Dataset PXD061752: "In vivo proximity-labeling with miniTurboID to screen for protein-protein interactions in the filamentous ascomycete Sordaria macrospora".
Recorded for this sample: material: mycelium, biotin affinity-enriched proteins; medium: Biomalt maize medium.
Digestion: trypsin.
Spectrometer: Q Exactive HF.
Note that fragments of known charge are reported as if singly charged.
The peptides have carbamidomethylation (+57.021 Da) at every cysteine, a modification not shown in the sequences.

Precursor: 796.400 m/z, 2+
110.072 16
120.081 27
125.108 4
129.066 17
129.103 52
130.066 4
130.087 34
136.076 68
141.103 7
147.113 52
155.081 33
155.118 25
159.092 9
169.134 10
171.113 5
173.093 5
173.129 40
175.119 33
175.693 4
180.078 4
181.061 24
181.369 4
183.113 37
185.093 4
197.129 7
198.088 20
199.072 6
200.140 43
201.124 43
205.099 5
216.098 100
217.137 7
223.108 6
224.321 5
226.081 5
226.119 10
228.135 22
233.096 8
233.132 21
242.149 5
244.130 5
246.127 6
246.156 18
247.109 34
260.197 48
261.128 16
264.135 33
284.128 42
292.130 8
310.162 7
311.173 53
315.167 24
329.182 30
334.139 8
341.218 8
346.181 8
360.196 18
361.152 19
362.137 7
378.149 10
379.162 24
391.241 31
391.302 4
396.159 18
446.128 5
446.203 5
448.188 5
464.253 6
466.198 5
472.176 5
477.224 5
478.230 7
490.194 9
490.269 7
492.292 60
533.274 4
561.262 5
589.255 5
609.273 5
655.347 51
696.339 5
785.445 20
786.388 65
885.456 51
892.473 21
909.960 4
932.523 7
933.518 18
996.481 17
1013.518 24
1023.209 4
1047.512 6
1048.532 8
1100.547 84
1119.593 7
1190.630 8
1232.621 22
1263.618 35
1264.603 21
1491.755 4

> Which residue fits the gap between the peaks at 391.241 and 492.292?
The step is 101.051; threonine (T) has residue mass 101.048 and matches it.

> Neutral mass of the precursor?
1590.785 Da = 2 × (m/z − 1.00728).

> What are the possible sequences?
LSQYSQVMYTMLK - 99%

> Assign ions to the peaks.
216.098 is SQ internal, 1100.547 is y(9), 136.076 is imm. Y, 786.388 is y(6), 492.292 is y(4), 311.173 is b(3)-18, 129.103 is y(1)-18, 147.113 is y(1), 885.456 is y(7), 655.347 is y(5), 260.197 is y(2), 201.124 is b(2), 200.140 is QV-28 internal, 173.129 is a(2), 183.113 is b(2)-18, 1263.618 is y(10), 130.087 is y(1)-17, 264.135 is QY-28 internal, 391.241 is y(3), 329.182 is b(3), 1013.518 is y(8), 315.167 is SQV internal, 379.162 is SQY internal, 228.135 is QV internal, 198.088 is SQ-18 internal, 361.152 is SQY-18 internal, 396.159 is MYT internal, 996.481 is y(8)-17, 378.149 is MYT-18 internal, 346.181 is TML internal, 233.096 is TM internal, 292.130 is QY internal, 478.230 is YSQV internal, 696.339 is y(11)^2, 561.262 is b(5)-18, 205.099 is TM-28 internal

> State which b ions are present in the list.
b2 and b3.

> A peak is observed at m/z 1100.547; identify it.
The peak at m/z 1100.547 is assigned to y(9), which represents the last 9 residues (SQVMYTMLK), charge 1+.

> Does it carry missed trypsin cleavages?
No.

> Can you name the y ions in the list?
y1, y2, y3, y4, y5, y6, y7, y8, y9, y10 and y11.